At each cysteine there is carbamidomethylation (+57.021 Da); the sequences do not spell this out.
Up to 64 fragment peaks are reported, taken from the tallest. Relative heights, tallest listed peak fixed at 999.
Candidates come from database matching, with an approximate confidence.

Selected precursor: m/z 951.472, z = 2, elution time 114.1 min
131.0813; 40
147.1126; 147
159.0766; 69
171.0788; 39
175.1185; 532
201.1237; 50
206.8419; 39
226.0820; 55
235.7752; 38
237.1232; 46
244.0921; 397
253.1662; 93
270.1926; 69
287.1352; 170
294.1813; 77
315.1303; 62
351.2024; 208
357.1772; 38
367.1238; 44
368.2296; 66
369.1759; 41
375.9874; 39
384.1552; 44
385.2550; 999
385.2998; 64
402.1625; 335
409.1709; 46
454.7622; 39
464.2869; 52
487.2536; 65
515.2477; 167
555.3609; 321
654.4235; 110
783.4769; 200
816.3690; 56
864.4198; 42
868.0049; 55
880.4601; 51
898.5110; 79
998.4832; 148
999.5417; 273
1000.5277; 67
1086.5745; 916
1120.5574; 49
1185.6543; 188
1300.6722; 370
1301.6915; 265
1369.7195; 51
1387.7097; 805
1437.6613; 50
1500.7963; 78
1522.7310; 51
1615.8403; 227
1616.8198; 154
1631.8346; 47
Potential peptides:
* SAQDLSDVSTDEVGIPLR | very strong
Mods: none; Calculated monoisotopic mass: 1900.9378 Da; Matched intensity: 77%; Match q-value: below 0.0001; From protein: Sorbin and SH3 domain-containing protein 1 (Sorbs1, Q62417); Location: 204-221
Fragment annotation: y(1) = 175.1185, y(3) = 385.2550, y(5) = 555.3609, y(6) = 654.4235, y(7) = 783.4769, y(8) = 898.5110, y(9) = 999.5417, y(10) = 1086.5745, y(11) = 1185.6543, y(12) = 1300.6722, y(13) = 1387.7097, y(14) = 1500.7963, y(15) = 1615.8403, b(2) = 159.0766, b(3) = 287.1352, b(4) = 402.1625, b(5) = 515.2477, b(8) = 816.3690, y(2)-H2O = 270.1926, y(3)-NH3 = 368.2296, y(13)-H2O = 1369.7195, b(4)-H2O = 384.1552, a(2) = 131.0813, a(5) = 487.2536, internal-LS = 201.1237, internal-QD = 244.0921, internal-AQD = 315.1303, internal-QDL = 357.1772

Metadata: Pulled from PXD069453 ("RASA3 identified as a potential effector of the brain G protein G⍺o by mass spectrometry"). Derived from Mus musculus. The study asks whether activated Gαo directly binds effector proteins in the brain. Gαo complexes were immunopurified from mouse brain lysates pretreated with GDP or GTPγS, with control IgG immunoprecipitations as negative controls, in triplicate, and analysed by LC-MS/MS to find proteins enriched with active Gαo. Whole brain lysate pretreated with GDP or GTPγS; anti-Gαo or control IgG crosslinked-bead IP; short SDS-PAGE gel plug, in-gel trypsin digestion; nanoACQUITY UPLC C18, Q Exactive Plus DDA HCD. Recorded for this sample: material: whole brain lysate immunoprecipitate; treatment: anti-Gαo IP, GTPγS; dose: 100 µM nucleotide; extract: gel plug in-gel tryptic digest. The digestion used trypsin. Spectra were acquired by HCD fragmentation; the instrument was Q Exactive Plus.